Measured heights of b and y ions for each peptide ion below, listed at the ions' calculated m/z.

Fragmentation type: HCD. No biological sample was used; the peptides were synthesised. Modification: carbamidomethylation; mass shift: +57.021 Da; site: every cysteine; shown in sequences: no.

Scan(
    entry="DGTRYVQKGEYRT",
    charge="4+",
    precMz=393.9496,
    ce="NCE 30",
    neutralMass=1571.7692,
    MZ=[120.0655, 173.0557, 276.1666, 377.1981, 430.2045, 433.2106, 433.8983, 439.2299, 441.2274, 467.5809, 486.5880, 490.7616, 568.2725, 593.2678, 625.2940, 650.3439, 753.3890],
    i=[1349, 372, 837, 2373, 511, 3892, 1127, 4358, 1451, 1252, 2355, 909, 1145, 367, 10000, 443, 2527],
    annotation=["y1", "b2", "y2", "y6^2", "b4", "b11^3", "y10^3", "y3", "y7^2", "y11^3", "y12^3", "y8^2", "y4", "b5", "y5", "y10^2", "y6"]
)

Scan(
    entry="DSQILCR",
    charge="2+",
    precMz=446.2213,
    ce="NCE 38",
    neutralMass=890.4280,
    MZ=[175.1190, 203.0663, 331.1248, 335.1496, 444.2089, 448.2337, 561.3177, 689.3763, 776.4083],
    i=[4248, 1284, 804, 4365, 70, 10000, 7783, 2170, 85],
    annotation=["y1", "b2", "b3", "y2", "b4", "y3", "y4", "y5", "y6"]
)

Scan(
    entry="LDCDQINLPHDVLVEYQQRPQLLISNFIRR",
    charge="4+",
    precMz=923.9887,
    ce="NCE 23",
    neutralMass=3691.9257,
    MZ=[175.1190, 229.1183, 389.1489, 504.1759, 632.2344, 644.7024, 745.3185, 875.4855, 892.4464, 907.8364, 945.5311, 972.4455, 983.5454, 1021.2401],
    i=[606, 365, 971, 886, 1632, 643, 1298, 598, 895, 10000, 1765, 1630, 5923, 1853],
    annotation=["y1", "b2", "b3", "b4", "b5", "y15^3", "b6", "y21^3", "b22^3", "y22^3", "y23^3", "b8", "y24^3", "y25^3"]
)

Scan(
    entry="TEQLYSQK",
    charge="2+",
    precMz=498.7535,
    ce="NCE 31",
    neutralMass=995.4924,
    MZ=[147.1128, 231.0975, 263.1370, 275.1714, 359.1561, 362.2034, 383.7083, 472.2402, 525.2667, 638.3508, 766.4094, 895.4520],
    i=[2048, 8154, 351, 1190, 3101, 7446, 213, 916, 8052, 7227, 10000, 1478],
    annotation=["y1", "b2", "y4^2", "y2", "b3", "y3", "y6^2", "b4", "y4", "y5", "y6", "y7"]
)

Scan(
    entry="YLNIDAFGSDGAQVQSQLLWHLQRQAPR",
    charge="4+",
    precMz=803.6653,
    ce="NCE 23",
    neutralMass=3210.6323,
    MZ=[175.1190, 277.1547, 391.1976, 503.2887, 504.2816, 587.6604, 596.3283, 619.3086, 620.6832, 652.8704, 663.3694, 690.3457, 706.0556, 709.4124, 744.3979, 792.4158, 816.9577, 837.4141, 841.4385, 865.1176, 880.9870, 894.4356, 903.4599, 930.5212, 941.1546, 957.1509, 979.1689, 980.8299, 994.5505, 1030.0691, 1058.5797, 1116.0933, 1153.5160, 1159.6093, 1188.1200, 1261.6542, 1352.6117, 1354.6863],
    i=[748, 5059, 9219, 742, 2329, 529, 931, 1582, 761, 441, 814, 2223, 448, 1025, 1151, 4978, 5151, 1438, 10000, 4478, 9438, 481, 5430, 7495, 1816, 433, 918, 393, 5532, 1816, 2693, 2444, 894, 1643, 6626, 1677, 654, 1680],
    annotation=["y1", "b2", "b3", "y8^2", "b4", "y14^3", "y9^2", "b5", "y15^3", "y10^2", "y16^3", "b6", "y18^3", "y11^2", "y19^3", "y21^3", "y13^2", "b7", "y22^3", "y23^3", "y14^2", "b8", "y24^3", "y15^2", "y25^3", "b25^3", "y26^3", "b26^3", "y16^2", "y17^2", "y18^2", "y19^2", "b11", "y20^2", "y21^2", "y22^2", "b13", "y24^2"]
)

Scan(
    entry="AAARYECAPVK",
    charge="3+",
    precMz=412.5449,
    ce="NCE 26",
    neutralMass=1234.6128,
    MZ=[143.0815, 147.1128, 172.1206, 246.1812, 331.6665, 343.2340, 370.2197, 411.6818, 414.2711, 447.2003, 511.7580, 533.2831, 547.2766, 574.3018, 582.7952, 662.3256, 703.3444, 822.3563, 866.4077, 893.3934],
    i=[1096, 1070, 87, 138, 79, 1349, 103, 408, 395, 29, 384, 47, 10000, 753, 8643, 304, 94, 812, 249, 229],
    annotation=["b2", "y1", "y3^2", "y2", "b6^2", "y3", "b4", "b7^2", "y4", "b8^2", "y8^2", "b5", "y9^2", "y5", "y10^2", "b6", "y6", "b7", "y7", "b8"]
)

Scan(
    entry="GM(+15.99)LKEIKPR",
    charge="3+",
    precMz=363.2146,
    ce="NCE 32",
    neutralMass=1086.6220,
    MZ=[136.5895, 175.1190, 200.6370, 205.0641, 257.1790, 272.1717, 318.1482, 321.7003, 385.7478, 400.2667, 442.2898, 446.2432, 513.3508, 575.2858, 642.3933, 688.3698, 770.4883],
    i=[297, 4026, 138, 1119, 967, 10000, 453, 132, 1836, 2410, 1174, 116, 1962, 494, 3157, 44, 296],
    annotation=["y2^2", "y1", "y3^2", "b2", "y4^2", "y2", "b3", "y5^2", "y6^2", "y3", "y7^2", "b4", "y4", "b5", "y5", "b6", "y6"]
)

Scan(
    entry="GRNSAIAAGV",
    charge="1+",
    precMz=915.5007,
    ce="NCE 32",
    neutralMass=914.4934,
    MZ=[214.1299, 328.1728, 415.2048, 486.2419, 599.3260, 670.3631, 741.4002, 798.4217],
    i=[10000, 6084, 4163, 7490, 6797, 4583, 4248, 6675],
    annotation=["b2", "b3", "b4", "b5", "b6", "b7", "b8", "b9"]
)

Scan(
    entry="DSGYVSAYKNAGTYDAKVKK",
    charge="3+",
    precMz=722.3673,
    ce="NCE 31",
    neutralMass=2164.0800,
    MZ=[147.1128, 203.0663, 260.0877, 275.2078, 287.2078, 344.7213, 374.2762, 423.1510, 426.2529, 476.7767, 502.3712, 505.2875, 522.2195, 540.8060, 573.4083, 578.7671, 597.8275, 609.2515, 661.8750, 680.2886, 688.4352, 743.4066, 778.9252, 822.4412, 843.3519, 851.4985, 871.9754, 945.9471, 952.5462, 953.5071, 982.0178, 1009.5677, 1080.6047, 1085.4899, 1194.6477, 1322.7427, 1485.8060],
    i=[2194, 3938, 5527, 4524, 341, 266, 2288, 8403, 1196, 643, 1174, 624, 1776, 348, 3416, 100, 545, 365, 1848, 189, 2104, 2284, 2032, 10000, 222, 1802, 6133, 194, 812, 1236, 2067, 2549, 1760, 278, 2556, 558, 155],
    annotation=["y1", "b2", "b3", "y2", "y5^2", "y6^2", "y3", "b4", "y7^2", "y8^2", "y4", "y9^2", "b5", "y10^2", "y5", "b11^2", "y11^2", "b6", "y12^2", "b7", "y6", "y13^2", "y14^2", "y15^2", "b8", "y7", "y16^2", "b18^2", "y8", "y17^2", "y18^2", "y9", "y10", "b10", "y11", "y12", "y13"]
)

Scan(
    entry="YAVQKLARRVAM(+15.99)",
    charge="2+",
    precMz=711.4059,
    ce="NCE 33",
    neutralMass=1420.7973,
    MZ=[166.0532, 235.1077, 237.0903, 334.1761, 462.2347, 492.2599, 543.8302, 593.3644, 594.3557, 628.8829, 629.8743, 930.5519],
    i=[3215, 7773, 1194, 2250, 1627, 847, 5117, 1426, 878, 10000, 1350, 673],
    annotation=["y1", "b2", "y2", "b3", "b4", "y4", "b9^2", "b10^2", "y10^2", "b11^2", "y11^2", "b8"]
)

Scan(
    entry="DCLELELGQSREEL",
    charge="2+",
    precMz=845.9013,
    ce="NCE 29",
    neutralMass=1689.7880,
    MZ=[132.1019, 261.1445, 276.0649, 389.1489, 518.1915, 546.2882, 587.3091, 631.2756, 633.3203, 651.3113, 708.3724, 715.8326, 760.3182, 761.3788, 818.4003, 873.4022, 930.4237, 931.4843, 1058.4823, 1060.5270, 1173.6110, 1301.6155, 1302.6536, 1415.7377, 1430.6581],
    i=[318, 137, 7271, 3850, 5063, 1016, 94, 1744, 2615, 152, 63, 84, 2046, 1521, 10000, 539, 300, 6353, 73, 5454, 4390, 326, 2134, 476, 143],
    annotation=["y1", "y2", "b2", "b3", "b4", "y4", "y10^2", "b5", "y5", "b11^2", "y12^2", "b12^2", "b6", "y6", "y7", "b7", "b8", "y8", "b9", "y9", "y10", "b11", "y11", "y12", "b12"]
)

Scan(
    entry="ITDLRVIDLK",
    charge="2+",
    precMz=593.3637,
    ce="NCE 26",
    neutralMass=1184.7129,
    MZ=[147.1128, 215.1390, 260.1969, 330.1660, 375.2238, 428.7844, 463.7689, 486.2979, 488.3079, 536.8217, 587.3763, 599.3511, 698.4196, 743.4774, 811.5036, 856.5615, 926.5306, 971.5884, 1039.6146, 1072.6361],
    i=[1521, 335, 8403, 100, 456, 1394, 214, 103, 61, 478, 75, 77, 87, 81, 334, 311, 10000, 461, 1440, 230],
    annotation=["y1", "b2", "y2", "b3", "y3", "y7^2", "b8^2", "y8^2", "y4", "y9^2", "y5", "b5", "b6", "y6", "b7", "y7", "b8", "y8", "b9", "y9"]
)

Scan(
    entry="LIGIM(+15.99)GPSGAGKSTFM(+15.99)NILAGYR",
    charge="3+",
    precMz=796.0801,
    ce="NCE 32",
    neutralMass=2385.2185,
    MZ=[175.1190, 227.1754, 284.1969, 395.2037, 466.2408, 579.3250, 692.4090, 785.4226, 801.4089, 844.9249, 893.4512, 913.4811, 921.9620, 995.4797, 1080.5325, 1288.6354],
    i=[4561, 10000, 9863, 2015, 4292, 6978, 1544, 2341, 2081, 2025, 6040, 5967, 9761, 4531, 7285, 2061],
    annotation=["y1", "b2", "b3", "y3", "y4", "y5", "y6", "b8", "y15^2", "y16^2", "y17^2", "b10", "y18^2", "y19^2", "y21^2", "y11"]
)